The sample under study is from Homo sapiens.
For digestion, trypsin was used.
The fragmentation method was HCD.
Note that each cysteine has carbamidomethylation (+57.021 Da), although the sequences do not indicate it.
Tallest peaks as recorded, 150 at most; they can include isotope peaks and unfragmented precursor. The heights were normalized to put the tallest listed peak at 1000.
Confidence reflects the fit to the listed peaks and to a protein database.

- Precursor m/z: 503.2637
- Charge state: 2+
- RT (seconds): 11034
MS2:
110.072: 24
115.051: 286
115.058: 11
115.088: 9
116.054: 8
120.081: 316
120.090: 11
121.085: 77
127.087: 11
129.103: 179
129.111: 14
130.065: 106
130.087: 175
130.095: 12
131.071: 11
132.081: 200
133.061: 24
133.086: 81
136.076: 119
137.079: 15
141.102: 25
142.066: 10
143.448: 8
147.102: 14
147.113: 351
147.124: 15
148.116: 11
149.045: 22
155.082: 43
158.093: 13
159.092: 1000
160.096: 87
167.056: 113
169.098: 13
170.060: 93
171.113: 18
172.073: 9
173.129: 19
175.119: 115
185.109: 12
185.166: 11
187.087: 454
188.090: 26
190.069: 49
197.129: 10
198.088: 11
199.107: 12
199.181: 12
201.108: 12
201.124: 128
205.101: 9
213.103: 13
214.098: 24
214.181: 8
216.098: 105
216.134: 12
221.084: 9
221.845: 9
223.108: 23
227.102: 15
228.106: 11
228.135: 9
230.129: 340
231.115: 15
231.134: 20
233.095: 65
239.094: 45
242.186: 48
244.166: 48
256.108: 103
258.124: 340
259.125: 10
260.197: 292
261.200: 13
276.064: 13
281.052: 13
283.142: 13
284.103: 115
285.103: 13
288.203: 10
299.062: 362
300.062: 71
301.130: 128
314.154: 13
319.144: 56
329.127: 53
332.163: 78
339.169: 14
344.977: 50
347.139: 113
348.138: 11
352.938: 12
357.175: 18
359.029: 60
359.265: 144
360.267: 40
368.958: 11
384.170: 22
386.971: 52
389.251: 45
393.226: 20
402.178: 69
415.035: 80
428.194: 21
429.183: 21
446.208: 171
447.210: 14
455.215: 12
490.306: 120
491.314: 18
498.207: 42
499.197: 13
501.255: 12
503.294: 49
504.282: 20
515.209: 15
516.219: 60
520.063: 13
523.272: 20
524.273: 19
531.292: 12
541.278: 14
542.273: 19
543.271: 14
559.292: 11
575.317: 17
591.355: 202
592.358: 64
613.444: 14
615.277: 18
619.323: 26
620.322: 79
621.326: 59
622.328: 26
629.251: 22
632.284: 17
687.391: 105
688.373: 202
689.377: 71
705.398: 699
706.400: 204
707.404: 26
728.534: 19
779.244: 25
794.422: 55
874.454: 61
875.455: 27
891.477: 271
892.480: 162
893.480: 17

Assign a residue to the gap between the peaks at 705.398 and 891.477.
The gap amounts to 186.079; the matching residue is tryptophan (W) at residue mass 186.079.

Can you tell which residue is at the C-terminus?
That is lysine (K).

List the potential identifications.
1. [Carbamyl]-AWNTMVLK: 99%

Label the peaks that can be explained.
Imm-W 159.092
y6 705.398
y1 147.113
y2 260.197
b1 115.051
y7 891.477
y6 isotope 706.400
y5 591.355
y6-NH3 688.373
y1-H2O 129.103
y1-NH3 130.087
int NTMV 446.208
y7 isotope 892.480
y3 359.265
b2 301.130
y4 490.306
int NTM 347.139
int NT 216.098
y6-H2O 687.391
Imm-W isotope 160.096
int TMV 332.163
y6-NH3 isotope 689.377
int WNT 402.178
int TM 233.095
y5 isotope 592.358
y7-NH3 874.454
b4 516.219
int NTM-H2O 329.127
y2-H2O 242.186
b4-H2O 498.207
y3 isotope 360.267
y7-NH3 isotope 875.455
y6 2nd isotope 707.404
b5-H2O 629.251
int WNT-H2O 384.170
y4 isotope 491.314
y7 2nd isotope 893.480
int MV 231.115
int NTMV isotope 447.210
y2 isotope 261.200
int TMV-H2O 314.154
b4-NH3 499.197
y1 isotope 148.116
int NT-H2O 198.088
int TM-CO 205.101
b1 isotope 116.054

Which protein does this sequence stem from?
Glycogen phosphorylase, liver form (PYGL, P06737), residues 797 to 804.

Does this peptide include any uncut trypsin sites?
Count: 0.